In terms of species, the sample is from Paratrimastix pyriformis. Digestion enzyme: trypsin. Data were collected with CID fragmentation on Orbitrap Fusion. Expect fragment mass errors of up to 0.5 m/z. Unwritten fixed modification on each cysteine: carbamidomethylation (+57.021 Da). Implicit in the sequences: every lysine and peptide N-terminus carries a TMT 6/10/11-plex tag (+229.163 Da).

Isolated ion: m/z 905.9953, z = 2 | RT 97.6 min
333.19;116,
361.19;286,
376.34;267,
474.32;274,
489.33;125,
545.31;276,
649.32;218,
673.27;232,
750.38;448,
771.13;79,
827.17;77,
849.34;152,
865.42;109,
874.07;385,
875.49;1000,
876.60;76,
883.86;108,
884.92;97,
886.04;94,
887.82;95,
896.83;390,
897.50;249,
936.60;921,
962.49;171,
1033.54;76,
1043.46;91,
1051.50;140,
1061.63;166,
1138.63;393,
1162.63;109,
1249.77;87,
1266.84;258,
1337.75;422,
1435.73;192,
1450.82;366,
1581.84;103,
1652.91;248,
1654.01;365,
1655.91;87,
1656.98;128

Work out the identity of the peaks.
m/z 333.19: a1
m/z 361.19: b1
m/z 376.34: y1
m/z 474.32: b2
m/z 489.33: y2
m/z 545.31: b3
m/z 649.32: y3
m/z 673.27: b4
m/z 750.38: y4
m/z 849.34: y5
m/z 875.49: b6
m/z 876.60: b6 iso1
m/z 896.83: precursor-H2O^2
m/z 936.60: y6
m/z 962.49: b7
m/z 1043.46: b8-H2O
m/z 1051.50: y7
m/z 1061.63: b8
m/z 1138.63: y8
m/z 1162.63: b9
m/z 1266.84: y9
m/z 1337.75: y10
m/z 1435.73: b11
m/z 1450.82: y11

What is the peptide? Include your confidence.
MLAQSDSVTCLK, 0.99

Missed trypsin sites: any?
No missed sites.

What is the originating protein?
Nicastrin (PAPYR_5294, A0ABQ8UHS9), residues 191 to 202.

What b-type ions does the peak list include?
b1, b2, b3, b4, b6, b7, b8, b9 and b11.